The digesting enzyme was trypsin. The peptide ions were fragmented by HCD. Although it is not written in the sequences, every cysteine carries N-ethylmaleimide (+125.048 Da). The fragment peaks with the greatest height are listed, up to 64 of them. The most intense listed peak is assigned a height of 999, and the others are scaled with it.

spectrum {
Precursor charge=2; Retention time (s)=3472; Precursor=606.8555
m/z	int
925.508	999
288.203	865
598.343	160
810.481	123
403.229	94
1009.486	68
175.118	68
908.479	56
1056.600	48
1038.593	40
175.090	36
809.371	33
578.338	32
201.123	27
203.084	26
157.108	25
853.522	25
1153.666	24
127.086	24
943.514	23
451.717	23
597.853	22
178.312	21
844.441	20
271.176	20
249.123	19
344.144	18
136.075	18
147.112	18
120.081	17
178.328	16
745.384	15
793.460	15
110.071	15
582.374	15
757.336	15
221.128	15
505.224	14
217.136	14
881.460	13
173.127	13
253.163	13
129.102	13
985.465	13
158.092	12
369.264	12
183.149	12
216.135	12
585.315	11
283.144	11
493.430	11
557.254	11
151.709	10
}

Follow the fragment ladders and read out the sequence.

The precursor at m/z 606.8555 with charge 2+ has a neutral mass of 1211.696 Da.

From the C-terminus, the y series, with water plus one proton (19.018) as its origin:
y1 175.118: +156.100 = R
y2 288.203: +113.085 = L/I
y3 403.229: +115.026 = D
y ion 745.384: +342.155 = a stretch of undetermined residues
y ion 844.441: +99.057 = V
y ion 943.514: +99.073 = V
y ion 1056.600: +113.086 = L/I
What remains between the final y ion and the whole peptide (MH+)? 156.10 = R

b series from the N-terminal end, starting value H+ (1.007):
b ion 369.264: +368.257 = a stretch of undetermined residues
b ion 582.374: +213.110 = maybe G + R, or N + V; order not shown
b ion 810.481: +228.107 = maybe D + L/I, or E + V, or M + P; order not shown
b ion 925.508: +115.027 = D
b ion 1038.593: +113.085 = L/I
Step from the final b ion to the whole peptide (MH+ - H2O): 156.10 = R

Between the cleavages of b 582.374 and y 745.384, by the precursor mass: 114.05 = N

Putting the steps together: RLVVN[228.107 Da]DLR. This is not a full sequence. Mass does not tell L from I, so L stands for either.

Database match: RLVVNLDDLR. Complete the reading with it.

- LD: calculated 228.111, observed 228.107
Its calculated mass is 1211.699 Da, and the precursor gives 1211.696.

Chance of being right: 99%
Peak annotations: [(175.118, "y1"), (288.203, "y2"), (403.229, "y3"), (745.384, "y6"), (844.441, "y7"), (943.514, "y8"), (1056.600, "y9"), (369.264, "b3"), (582.374, "b5"), (810.481, "b7"), (925.508, "b8"), (1038.593, "b9"), (157.108, "y1-H2O"), (158.092, "y1-NH3"), (271.176, "y2-NH3"), (253.163, "b2-NH3"), (793.460, "b7-NH3"), (908.479, "b8-NH3"), (597.853, "p-H2O²⁺"), (598.343, "p-NH3²⁺"), (344.144, "LDD internal")]